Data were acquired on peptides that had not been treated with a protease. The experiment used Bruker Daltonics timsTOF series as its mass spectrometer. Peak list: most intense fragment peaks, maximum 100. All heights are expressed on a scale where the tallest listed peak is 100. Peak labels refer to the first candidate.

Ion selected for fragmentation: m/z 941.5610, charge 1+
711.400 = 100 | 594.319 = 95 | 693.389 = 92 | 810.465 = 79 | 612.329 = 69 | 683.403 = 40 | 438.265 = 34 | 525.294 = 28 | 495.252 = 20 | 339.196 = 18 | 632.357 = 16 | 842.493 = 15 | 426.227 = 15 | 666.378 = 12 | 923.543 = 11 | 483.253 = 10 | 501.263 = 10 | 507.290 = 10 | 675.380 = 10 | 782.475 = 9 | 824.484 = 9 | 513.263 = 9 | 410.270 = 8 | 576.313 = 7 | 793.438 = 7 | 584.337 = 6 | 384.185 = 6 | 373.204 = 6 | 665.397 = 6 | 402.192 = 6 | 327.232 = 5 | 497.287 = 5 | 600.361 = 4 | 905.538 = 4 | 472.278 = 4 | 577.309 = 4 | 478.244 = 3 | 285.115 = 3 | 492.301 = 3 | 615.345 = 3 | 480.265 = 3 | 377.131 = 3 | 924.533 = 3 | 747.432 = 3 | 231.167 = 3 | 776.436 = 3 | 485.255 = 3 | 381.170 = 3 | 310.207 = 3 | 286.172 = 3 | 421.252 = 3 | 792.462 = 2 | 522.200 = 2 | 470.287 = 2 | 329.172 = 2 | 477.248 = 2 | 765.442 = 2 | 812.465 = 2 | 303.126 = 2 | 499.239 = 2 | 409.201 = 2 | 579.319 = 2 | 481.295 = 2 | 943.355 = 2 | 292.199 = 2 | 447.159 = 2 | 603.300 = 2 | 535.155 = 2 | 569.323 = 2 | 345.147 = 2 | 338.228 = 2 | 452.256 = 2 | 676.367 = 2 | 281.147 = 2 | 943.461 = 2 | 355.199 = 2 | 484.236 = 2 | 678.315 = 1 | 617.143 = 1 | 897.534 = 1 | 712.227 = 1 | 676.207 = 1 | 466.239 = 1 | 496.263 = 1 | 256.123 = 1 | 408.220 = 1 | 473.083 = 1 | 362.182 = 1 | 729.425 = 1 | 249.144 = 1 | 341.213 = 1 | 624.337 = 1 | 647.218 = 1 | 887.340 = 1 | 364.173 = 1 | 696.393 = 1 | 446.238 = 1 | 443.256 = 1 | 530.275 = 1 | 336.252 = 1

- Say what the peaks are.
  231.17: y(2) +VL; 632.36: y(6); 842.49: y(8) +PI; 310.21: b(3) +VPI; 438.27: b(4) +Q; 525.29: b(5) +S; 612.33: b(6) +S; 711.40: b(7) +V; 810.47: b(8) +V; 824.48: y(8)-H2O; 507.29: b(5)-H2O; 594.32: b(6)-H2O; 693.39: b(7)-H2O; 792.46: b(8)-H2O; 793.44: b(8)-NH3; 410.27: a(4); 584.34: a(6); 683.40: a(7); 782.48: a(8); 923.54: precursor-H2O; 924.53: precursor-NH3; 285.12: int(QSS-H2O); 286.17: int(SVV); 303.13: int(QSS); 339.20: int(PIQ); 373.20: int(SSVV); 402.19: int(QSSV); 426.23: int(PIQS); 513.26: int(PIQSS)

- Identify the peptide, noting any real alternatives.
  1) VPIQSSVVL, 99%

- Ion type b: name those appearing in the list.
  b3, b4, b5, b6, b7 and b8.

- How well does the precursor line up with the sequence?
  The m/z calculates to 941.5666, so the error is -6.0 ppm.